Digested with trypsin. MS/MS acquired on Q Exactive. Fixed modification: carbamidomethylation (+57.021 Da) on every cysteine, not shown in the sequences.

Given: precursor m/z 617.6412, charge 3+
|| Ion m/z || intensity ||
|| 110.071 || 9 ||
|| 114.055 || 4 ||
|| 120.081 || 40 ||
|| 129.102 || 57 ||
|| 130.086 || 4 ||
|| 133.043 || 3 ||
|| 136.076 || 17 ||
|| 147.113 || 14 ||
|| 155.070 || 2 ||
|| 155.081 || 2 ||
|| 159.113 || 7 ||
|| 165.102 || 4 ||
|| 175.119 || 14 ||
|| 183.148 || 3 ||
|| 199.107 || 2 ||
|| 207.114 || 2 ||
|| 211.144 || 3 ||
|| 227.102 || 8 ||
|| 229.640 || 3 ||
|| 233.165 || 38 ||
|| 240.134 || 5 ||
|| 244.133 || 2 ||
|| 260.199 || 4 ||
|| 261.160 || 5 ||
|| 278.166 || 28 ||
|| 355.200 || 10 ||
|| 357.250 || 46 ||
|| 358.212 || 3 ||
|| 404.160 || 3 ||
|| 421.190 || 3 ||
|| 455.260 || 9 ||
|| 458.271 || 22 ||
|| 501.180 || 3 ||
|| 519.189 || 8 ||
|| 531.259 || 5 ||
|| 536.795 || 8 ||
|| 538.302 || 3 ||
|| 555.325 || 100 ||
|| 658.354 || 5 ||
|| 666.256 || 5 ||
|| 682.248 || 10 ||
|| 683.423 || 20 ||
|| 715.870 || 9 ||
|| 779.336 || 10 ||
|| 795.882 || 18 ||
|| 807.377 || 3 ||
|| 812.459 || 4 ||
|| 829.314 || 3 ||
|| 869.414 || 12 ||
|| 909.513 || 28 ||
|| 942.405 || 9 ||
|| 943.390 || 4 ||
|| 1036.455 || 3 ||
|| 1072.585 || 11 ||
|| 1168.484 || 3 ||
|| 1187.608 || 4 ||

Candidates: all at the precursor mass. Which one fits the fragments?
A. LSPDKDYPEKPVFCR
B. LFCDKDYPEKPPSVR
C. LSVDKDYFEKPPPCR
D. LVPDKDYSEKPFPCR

B: LFCDKDYPEKPPSVR. Matches (b and y ions) = 2 for A, 21 for B, 2 for C and 2 for D.

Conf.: 99%
Matched peaks: 175.119 [y1], 458.271 [y4], 229.640 [y4(2+)], 555.325 [y5], 278.166 [y5(2+)], 683.423 [y6], 812.459 [y7], 909.513 [y8], 455.260 [y8(2+)], 1072.585 [y9], 536.795 [y9(2+)], 1187.608 [y10], 658.354 [y11(2+)], 715.870 [y12(2+)], 795.882 [y13(2+)], 869.414 [y14(2+)], 261.160 [b2], 421.190 [b3], 779.336 [b6], 942.405 [b7], 1168.484 [b9], 538.302 [y5-NH3], 233.165 [a2], 199.107 [int. PE-CO], 227.102 [int. PE], 355.200 [int. PEK], 404.160 [int. CDK], 519.189 [int. CDKD], 120.081 [immonium F], 133.043 [immonium C(cam)], 136.076 [immonium Y]